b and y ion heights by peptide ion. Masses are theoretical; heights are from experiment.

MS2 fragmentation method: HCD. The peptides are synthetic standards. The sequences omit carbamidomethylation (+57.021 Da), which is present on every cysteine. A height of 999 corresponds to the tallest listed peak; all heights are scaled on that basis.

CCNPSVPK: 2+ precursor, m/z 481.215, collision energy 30
BEGIN PEAKS
- 147.113,100 = y1
- 244.166,999 = y2
- 264.163,10 = y5 2+
- 321.069,230 = b2
- 343.234,50 = y3
- 401.200,10 = y7 2+
- 430.266,30 = y4
- 435.112,190 = b3
- 527.319,280 = y5
- 532.164,30 = b4
- 619.196,50 = b5
- 641.362,210 = y6
- 718.265,70 = b6
- 801.392,90 = y7
END PEAKS

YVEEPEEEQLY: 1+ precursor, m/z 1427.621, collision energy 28
BEGIN PEAKS
- 182.081,20 = y1
- 263.139,110 = b2
- 392.182,100 = b3
- 423.224,50 = y3
- 521.224,200 = b4
- 618.277,80 = b5
- 681.309,30 = y5
- 747.320,220 = b6
- 810.352,20 = y6
- 876.362,320 = b7
- 907.404,999 = y7
- 1005.405,330 = b8
- 1036.447,70 = y8
- 1133.463,420 = b9
- 1165.490,40 = y9
- 1246.547,320 = b10
END PEAKS

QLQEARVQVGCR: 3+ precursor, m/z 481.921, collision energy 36
BEGIN PEAKS
- 175.119,436 = y1
- 242.150,70 = b2
- 392.171,253 = y3
- 437.737,98 = y7 2+
- 473.256,633 = y8 2+
- 491.239,211 = y4
- 537.777,506 = y9 2+
- 601.807,999 = y10 2+
- 619.298,183 = y5
- 658.349,197 = y11 2+
- 718.366,127 = y6
END PEAKS

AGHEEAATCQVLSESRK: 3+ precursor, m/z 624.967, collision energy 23
BEGIN PEAKS
- 528.214,666 = b10 2+
- 577.748,333 = b11 2+
- 606.321,666 = y5
- 675.346,333 = y12 2+
- 719.405,999 = y6
- 739.867,666 = y13 2+
- 804.388,999 = y14 2+
END PEAKS

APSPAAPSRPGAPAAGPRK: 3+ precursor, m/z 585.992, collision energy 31
BEGIN PEAKS
- 147.113,40 = y1
- 169.097,210 = b2
- 256.129,180 = b3
- 348.711,30 = y7 2+
- 353.182,30 = b4
- 424.219,30 = b5
- 495.256,40 = b6
- 631.360,589 = y13 2+
- 666.878,430 = y14 2+
- 696.415,10 = y7
- 702.397,330 = y15 2+
- 750.923,999 = y16 2+
- 794.439,849 = y17 2+
- 842.966,60 = y18 2+
- 921.526,20 = y10
END PEAKS

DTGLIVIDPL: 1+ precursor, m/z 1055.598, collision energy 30
BEGIN PEAKS
- 217.082,30 = b2
- 229.155,330 = y2
- 274.103,240 = b3
- 344.182,120 = y3
- 387.187,999 = b4
- 500.271,779 = b5
- 599.340,569 = b6
- 712.424,70 = b7
- 827.451,20 = b8
END PEAKS

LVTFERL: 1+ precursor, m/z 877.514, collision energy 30
BEGIN PEAKS
- 213.160,60 = b2
- 288.203,170 = y2
- 314.207,90 = b3
- 417.246,20 = y3
- 564.314,20 = y4
- 590.318,30 = b5
- 665.362,20 = y5
- 746.420,140 = b6
- 764.430,999 = y6
END PEAKS

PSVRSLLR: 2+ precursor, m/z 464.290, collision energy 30
BEGIN PEAKS
- 175.119,999 = y1
- 185.092,180 = b2
- 288.203,70 = y2
- 320.692,70 = b6 2+
- 322.714,30 = y5 2+
- 372.248,90 = y6 2+
- 377.235,50 = b7 2+
- 401.287,30 = y3
- 415.764,110 = y7 2+
- 488.319,230 = y4
- 527.294,40 = b5
- 640.378,180 = b6
- 753.462,609 = b7
END PEAKS

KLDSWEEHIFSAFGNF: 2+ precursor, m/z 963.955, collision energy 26
BEGIN PEAKS
- 280.129,143 = y2
- 357.213,143 = b3
- 484.219,285 = y4
- 555.256,143 = y5
- 630.325,71 = b5
- 642.288,214 = y6
- 643.314,143 = b10 2+
- 686.830,143 = b11 2+
- 722.349,285 = b12 2+
- 759.367,143 = b6
- 789.357,285 = y7
- 795.883,642 = b13 2+
- 824.394,285 = b14 2+
- 881.415,999 = b15 2+
- 888.410,143 = b7
- 902.441,71 = y8
- 1025.469,214 = b8
- 1039.500,143 = y9
- 1138.553,357 = b9
- 1285.621,143 = b10
END PEAKS

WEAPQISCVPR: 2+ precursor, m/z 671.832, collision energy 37
BEGIN PEAKS
- 175.119,70 = y1
- 272.172,190 = y2
- 309.655,10 = y5 2+
- 316.129,420 = b2
- 371.240,60 = y3
- 387.166,90 = b3
- 478.753,200 = y8 2+
- 531.271,80 = y4
- 618.303,490 = y5
- 731.387,519 = y6
- 859.445,290 = y7
- 956.498,999 = y8
- 1027.535,450 = y9
- 1156.578,130 = y10
END PEAKS

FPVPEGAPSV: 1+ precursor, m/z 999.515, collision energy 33
BEGIN PEAKS
- 205.118,60 = y2
- 245.128,340 = b2
- 302.171,999 = y3
- 344.197,180 = b3
- 373.208,70 = y4
- 430.230,40 = y5
- 441.250,50 = b4
- 559.272,10 = y6
- 570.292,60 = b5
- 627.314,50 = b6
- 656.325,849 = y7
- 698.351,250 = b7
- 755.393,30 = y8
- 852.446,30 = y9
END PEAKS

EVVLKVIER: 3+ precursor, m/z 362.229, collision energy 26
BEGIN PEAKS
- 175.119,559 = y1
- 229.118,60 = b2
- 304.162,260 = y2
- 322.708,759 = y5 2+
- 379.250,909 = y6 2+
- 417.246,669 = y3
- 428.784,969 = y7 2+
- 516.314,999 = y4
- 644.409,490 = y5
- 757.493,90 = y6
END PEAKS

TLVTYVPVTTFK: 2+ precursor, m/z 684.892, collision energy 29
BEGIN PEAKS
- 147.113,20 = y1
- 215.139,999 = b2
- 294.181,30 = y2
- 314.207,190 = b3
- 346.703,20 = y6 2+
- 395.229,60 = y3
- 396.237,20 = y7 2+
- 415.255,80 = b4
- 496.277,120 = y4
- 528.292,30 = y9 2+
- 578.318,30 = b5
- 595.345,10 = y5
- 677.387,20 = b6
- 692.398,939 = y6
- 791.466,340 = y7
- 954.529,350 = y8
- 1055.577,649 = y9
- 1154.646,350 = y10
END PEAKS